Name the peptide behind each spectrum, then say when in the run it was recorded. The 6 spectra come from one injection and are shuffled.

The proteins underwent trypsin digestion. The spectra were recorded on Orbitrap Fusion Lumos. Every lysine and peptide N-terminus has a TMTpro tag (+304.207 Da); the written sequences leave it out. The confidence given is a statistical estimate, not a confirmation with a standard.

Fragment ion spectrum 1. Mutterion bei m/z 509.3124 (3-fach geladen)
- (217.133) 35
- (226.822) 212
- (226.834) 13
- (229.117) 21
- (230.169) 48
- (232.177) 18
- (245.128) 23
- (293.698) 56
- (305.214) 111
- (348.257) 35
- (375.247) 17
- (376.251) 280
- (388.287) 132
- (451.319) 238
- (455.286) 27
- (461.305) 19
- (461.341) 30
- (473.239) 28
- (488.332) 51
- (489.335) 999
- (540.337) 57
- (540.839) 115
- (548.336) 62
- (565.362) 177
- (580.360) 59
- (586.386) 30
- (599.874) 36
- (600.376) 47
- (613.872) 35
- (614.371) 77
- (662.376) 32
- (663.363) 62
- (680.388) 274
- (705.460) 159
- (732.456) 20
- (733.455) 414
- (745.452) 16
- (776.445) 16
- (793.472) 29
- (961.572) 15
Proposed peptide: ALPFIDNK [98%]
Annotated peaks:
- (217.133) 35 int(PF-28)
- (226.822) 212 ?
- (226.834) 13 ?
- (229.117) 21 int(ID)
- (230.169) 48 ?
- (232.177) 18 ?
- (245.128) 23 int(PF)
- (293.698) 56 ?
- (305.214) 111 whole tag
- (348.257) 35 a1
- (375.247) 17 ?
- (376.251) 280 b1
- (388.287) 132 ?
- (451.319) 238 y1
- (455.286) 27 ?
- (461.305) 19 ?
- (461.341) 30 a2
- (473.239) 28 int(PFID)
- (488.332) 51 ?
- (489.335) 999 b2
- (540.337) 57 ?
- (540.839) 115 ?
- (548.336) 62 y2-17
- (565.362) 177 y2
- (580.360) 59 ?
- (586.386) 30 b3
- (599.874) 36 ?
- (600.376) 47 ?
- (613.872) 35 ?
- (614.371) 77 ?
- (662.376) 32 y3-18
- (663.363) 62 y3-17
- (680.388) 274 y3
- (705.460) 159 a4
- (732.456) 20 ?
- (733.455) 414 b4
- (745.452) 16 ?
- (776.445) 16 y4-17
- (793.472) 29 y4
- (961.572) 15 b6
Recorded at 77.0 min

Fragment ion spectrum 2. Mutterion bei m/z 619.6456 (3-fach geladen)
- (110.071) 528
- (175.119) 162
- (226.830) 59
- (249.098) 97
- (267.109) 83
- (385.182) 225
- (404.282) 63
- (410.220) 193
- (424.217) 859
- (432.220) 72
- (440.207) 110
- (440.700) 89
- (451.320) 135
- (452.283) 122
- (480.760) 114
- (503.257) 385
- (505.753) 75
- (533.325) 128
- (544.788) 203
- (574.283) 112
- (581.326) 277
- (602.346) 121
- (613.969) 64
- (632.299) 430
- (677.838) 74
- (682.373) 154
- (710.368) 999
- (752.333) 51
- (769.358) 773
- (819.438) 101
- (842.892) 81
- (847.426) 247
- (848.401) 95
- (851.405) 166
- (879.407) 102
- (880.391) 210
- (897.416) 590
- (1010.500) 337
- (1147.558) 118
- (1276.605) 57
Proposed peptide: FEEHLQHEAQER [99%]
Annotated peaks:
- (110.071) 528 immonium H
- (175.119) 162 y1
- (226.830) 59 ?
- (249.098) 97 int(EH-18)
- (267.109) 83 int(EH)
- (385.182) 225 y6(2+)
- (404.282) 63 ?
- (410.220) 193 ?
- (424.217) 859 b4(2+)
- (432.220) 72 y3
- (440.207) 110 y7-18(2+)
- (440.700) 89 y7-17(2+)
- (451.320) 135 ?
- (452.283) 122 b1
- (480.760) 114 b5(2+)
- (503.257) 385 y4
- (505.753) 75 y8(2+)
- (533.325) 128 ?
- (544.788) 203 b6(2+)
- (574.283) 112 y9(2+)
- (581.326) 277 b2
- (602.346) 121 ?
- (613.969) 64 parent-17(3+)
- (632.299) 430 y5
- (677.838) 74 b8(2+)
- (682.373) 154 a3
- (710.368) 999 b3
- (752.333) 51 y6-17
- (769.358) 773 y6
- (819.438) 101 ?
- (842.892) 81 ?
- (847.426) 247 b4
- (848.401) 95 ?
- (851.405) 166 ?
- (879.407) 102 y7-18
- (880.391) 210 y7-17
- (897.416) 590 y7
- (1010.500) 337 y8
- (1147.558) 118 y9
- (1276.605) 57 y10
Recorded at 41.1 min

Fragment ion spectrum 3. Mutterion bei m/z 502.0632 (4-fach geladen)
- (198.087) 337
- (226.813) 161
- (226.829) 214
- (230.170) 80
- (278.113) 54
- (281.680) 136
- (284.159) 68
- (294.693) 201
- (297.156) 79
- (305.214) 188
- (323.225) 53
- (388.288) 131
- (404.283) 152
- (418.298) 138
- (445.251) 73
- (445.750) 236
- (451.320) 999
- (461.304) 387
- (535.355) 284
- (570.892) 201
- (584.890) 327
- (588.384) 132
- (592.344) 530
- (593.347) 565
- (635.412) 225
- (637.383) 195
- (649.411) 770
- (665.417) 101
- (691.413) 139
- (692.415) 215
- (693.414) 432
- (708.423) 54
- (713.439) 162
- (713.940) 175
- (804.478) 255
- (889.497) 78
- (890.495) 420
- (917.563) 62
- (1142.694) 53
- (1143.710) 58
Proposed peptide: ILLTRPAVEAGEK [99%]
Annotated peaks:
- (198.087) 337 ?
- (226.813) 161 ?
- (226.829) 214 ?
- (230.170) 80 ?
- (278.113) 54 ?
- (281.680) 136 y2-18(2+)
- (284.159) 68 ?
- (294.693) 201 ?
- (297.156) 79 ?
- (305.214) 188 whole tag
- (323.225) 53 ?
- (388.288) 131 ?
- (404.283) 152 ?
- (418.298) 138 b1
- (445.251) 73 ?
- (445.750) 236 ?
- (451.320) 999 y1
- (461.304) 387 ?
- (535.355) 284 b7(2+)
- (570.892) 201 ?
- (584.890) 327 b8(2+)
- (588.384) 132 ?
- (592.344) 530 ?
- (593.347) 565 ?
- (635.412) 225 ?
- (637.383) 195 y3
- (649.411) 770 b9(2+)
- (665.417) 101 ?
- (691.413) 139 ?
- (692.415) 215 ?
- (693.414) 432 ?
- (708.423) 54 y4
- (713.439) 162 b11(2+)
- (713.940) 175 b11(2+)+i
- (804.478) 255 ?
- (889.497) 78 ?
- (890.495) 420 ?
- (917.563) 62 ?
- (1142.694) 53 ?
- (1143.710) 58 ?
Recorded at 65.7 min

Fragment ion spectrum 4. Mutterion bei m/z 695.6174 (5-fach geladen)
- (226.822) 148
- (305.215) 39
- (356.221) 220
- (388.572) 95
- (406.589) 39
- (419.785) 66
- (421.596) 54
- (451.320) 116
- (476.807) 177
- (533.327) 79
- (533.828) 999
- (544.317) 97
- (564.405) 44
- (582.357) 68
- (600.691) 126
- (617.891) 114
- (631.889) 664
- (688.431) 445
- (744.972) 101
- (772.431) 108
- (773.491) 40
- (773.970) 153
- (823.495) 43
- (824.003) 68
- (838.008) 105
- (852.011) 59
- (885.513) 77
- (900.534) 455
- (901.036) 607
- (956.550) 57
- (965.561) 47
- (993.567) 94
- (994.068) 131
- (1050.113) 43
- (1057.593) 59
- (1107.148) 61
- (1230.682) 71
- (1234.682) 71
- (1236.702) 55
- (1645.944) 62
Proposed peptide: TKNNPVLIGEPGVGKTAIVEGLAQR [99%]
Annotated peaks:
- (226.822) 148 ?
- (305.215) 39 whole tag
- (356.221) 220 ?
- (388.572) 95 ?
- (406.589) 39 ?
- (419.785) 66 b2(2+)
- (421.596) 54 ?
- (451.320) 116 ?
- (476.807) 177 b3(2+)
- (533.327) 79 ?
- (533.828) 999 b4(2+)
- (544.317) 97 y5
- (564.405) 44 ?
- (582.357) 68 b5(2+)
- (600.691) 126 y15(3+)
- (617.891) 114 ?
- (631.889) 664 b6(2+)
- (688.431) 445 b7(2+)
- (744.972) 101 b8(2+)
- (772.431) 108 y7
- (773.491) 40 b9(2+)
- (773.970) 153 y12(2+)
- (823.495) 43 y13(2+)
- (824.003) 68 y13(2+)+i
- (838.008) 105 b10(2+)
- (852.011) 59 y14(2+)
- (885.513) 77 y8
- (900.534) 455 y15(2+)
- (901.036) 607 y15(2+)+i
- (956.550) 57 y9
- (965.561) 47 ?
- (993.567) 94 y17(2+)
- (994.068) 131 y17(2+)+i
- (1050.113) 43 y18(2+)
- (1057.593) 59 y10
- (1107.148) 61 ?
- (1230.682) 71 ?
- (1234.682) 71 ?
- (1236.702) 55 ?
- (1645.944) 62 ?
Recorded at 74.8 min

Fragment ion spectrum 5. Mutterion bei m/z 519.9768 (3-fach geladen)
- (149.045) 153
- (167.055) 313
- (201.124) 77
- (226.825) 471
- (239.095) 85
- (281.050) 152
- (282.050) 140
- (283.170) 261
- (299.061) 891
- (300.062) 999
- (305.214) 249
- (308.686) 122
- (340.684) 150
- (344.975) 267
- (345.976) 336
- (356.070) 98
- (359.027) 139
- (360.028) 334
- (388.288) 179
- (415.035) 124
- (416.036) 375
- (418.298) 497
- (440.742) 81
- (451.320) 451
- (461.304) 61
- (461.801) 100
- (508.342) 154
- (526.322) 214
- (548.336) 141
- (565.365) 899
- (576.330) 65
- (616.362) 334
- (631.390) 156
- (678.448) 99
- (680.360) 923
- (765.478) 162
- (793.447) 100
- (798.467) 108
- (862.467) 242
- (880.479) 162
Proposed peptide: LM(ox)DLSINK [99%]
Annotated peaks:
- (149.045) 153 ?
- (167.055) 313 ?
- (201.124) 77 ?
- (226.825) 471 ?
- (239.095) 85 ?
- (281.050) 152 ?
- (282.050) 140 ?
- (283.170) 261 ?
- (299.061) 891 ?
- (300.062) 999 ?
- (305.214) 249 whole tag
- (308.686) 122 ?
- (340.684) 150 ?
- (344.975) 267 ?
- (345.976) 336 ?
- (356.070) 98 ?
- (359.027) 139 ?
- (360.028) 334 ?
- (388.288) 179 ?
- (415.035) 124 ?
- (416.036) 375 ?
- (418.298) 497 b1
- (440.742) 81 ?
- (451.320) 451 y1
- (461.304) 61 ?
- (461.801) 100 ?
- (508.342) 154 ?
- (526.322) 214 ?
- (548.336) 141 y2-17
- (565.365) 899 y2
- (576.330) 65 ?
- (616.362) 334 b3-64
- (631.390) 156 ?
- (678.448) 99 y3
- (680.360) 923 b3
- (765.478) 162 y4
- (793.447) 100 b4
- (798.467) 108 ?
- (862.467) 242 b5-18
- (880.479) 162 b5
Recorded at 70.5 min

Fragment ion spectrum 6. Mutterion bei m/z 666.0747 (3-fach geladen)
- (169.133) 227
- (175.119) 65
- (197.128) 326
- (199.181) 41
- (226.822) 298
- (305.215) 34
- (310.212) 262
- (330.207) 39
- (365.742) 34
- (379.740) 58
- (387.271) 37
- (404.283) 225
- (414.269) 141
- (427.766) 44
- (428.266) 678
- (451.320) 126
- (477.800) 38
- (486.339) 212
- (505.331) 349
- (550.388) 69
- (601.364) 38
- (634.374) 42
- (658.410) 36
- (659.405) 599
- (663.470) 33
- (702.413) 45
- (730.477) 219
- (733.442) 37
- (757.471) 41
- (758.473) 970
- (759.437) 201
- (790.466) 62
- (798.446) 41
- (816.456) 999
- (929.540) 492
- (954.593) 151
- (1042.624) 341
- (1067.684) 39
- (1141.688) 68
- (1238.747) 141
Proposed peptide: VTPGVPVLIGGTDVVLR [99%]
Annotated peaks:
- (169.133) 227 int(VP-28)
- (175.119) 65 y1
- (197.128) 326 int(VP)
- (199.181) 41 ?
- (226.822) 298 ?
- (305.215) 34 whole tag
- (310.212) 262 int(PVL)
- (330.207) 39 ?
- (365.742) 34 ?
- (379.740) 58 ?
- (387.271) 37 y3
- (404.283) 225 b1
- (414.269) 141 ?
- (427.766) 44 ?
- (428.266) 678 ?
- (451.320) 126 ?
- (477.800) 38 ?
- (486.339) 212 y4
- (505.331) 349 b2
- (550.388) 69 ?
- (601.364) 38 y5
- (634.374) 42 ?
- (658.410) 36 ?
- (659.405) 599 b4
- (663.470) 33 ?
- (702.413) 45 y6
- (730.477) 219 a5
- (733.442) 37 ?
- (757.471) 41 ?
- (758.473) 970 b5
- (759.437) 201 y7
- (790.466) 62 ?
- (798.446) 41 y8-18
- (816.456) 999 y8
- (929.540) 492 y9
- (954.593) 151 b7
- (1042.624) 341 y10
- (1067.684) 39 b8
- (1141.688) 68 y11
- (1238.747) 141 y12
Recorded at 86.0 min